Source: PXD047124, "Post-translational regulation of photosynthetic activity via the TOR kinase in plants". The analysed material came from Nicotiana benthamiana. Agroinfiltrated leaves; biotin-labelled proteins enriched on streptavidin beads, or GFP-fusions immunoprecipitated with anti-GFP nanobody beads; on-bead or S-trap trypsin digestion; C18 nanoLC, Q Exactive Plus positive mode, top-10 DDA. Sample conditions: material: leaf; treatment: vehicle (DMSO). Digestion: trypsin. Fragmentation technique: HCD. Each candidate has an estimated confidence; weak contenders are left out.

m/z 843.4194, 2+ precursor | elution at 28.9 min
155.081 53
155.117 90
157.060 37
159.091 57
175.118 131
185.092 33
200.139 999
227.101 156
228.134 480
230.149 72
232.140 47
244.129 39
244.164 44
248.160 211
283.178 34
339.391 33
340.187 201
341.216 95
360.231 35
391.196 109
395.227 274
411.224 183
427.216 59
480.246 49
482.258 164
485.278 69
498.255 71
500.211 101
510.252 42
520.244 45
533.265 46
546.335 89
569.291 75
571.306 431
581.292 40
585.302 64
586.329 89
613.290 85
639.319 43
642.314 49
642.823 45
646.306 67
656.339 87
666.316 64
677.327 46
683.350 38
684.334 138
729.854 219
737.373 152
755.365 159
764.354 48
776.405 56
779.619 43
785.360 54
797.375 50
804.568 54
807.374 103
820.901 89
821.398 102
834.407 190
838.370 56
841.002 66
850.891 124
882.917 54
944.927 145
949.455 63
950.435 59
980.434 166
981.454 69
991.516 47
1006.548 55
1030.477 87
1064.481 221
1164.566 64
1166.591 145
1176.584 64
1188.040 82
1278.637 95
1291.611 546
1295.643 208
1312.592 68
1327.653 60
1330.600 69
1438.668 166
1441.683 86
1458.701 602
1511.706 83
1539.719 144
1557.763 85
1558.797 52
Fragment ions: 248.160 y2 +TK | 395.227 y3 +F | 510.252 y4 +D | 737.373 y7 +GGL | 1006.548 y9 +LR | 1166.591 y10 +C(cam) | 1295.643 y11 +E | 1458.701 y12 +Y | 729.854 y12^2+ | 1557.763 y13 +V | 228.134 b2 +(cam)-AV | 391.196 b3 +Y | 520.244 b4 +E | 949.455 b7 +C(cam)LR | 1176.584 b10 +GGL | 1291.611 b11 +D | 646.306 b11^2+ | 1438.668 b12 +F | 1539.719 b13 +T | 230.149 y2-18 | 639.319 y11-18^2+ | 1441.683 y12-17 | 200.139 a2 | 834.407 prec-18^2+
First choice: (cam)-AVYEC(cam)LRGGLDFTK (confidence 75%)
Precursor neutral mass: 1684.824 Da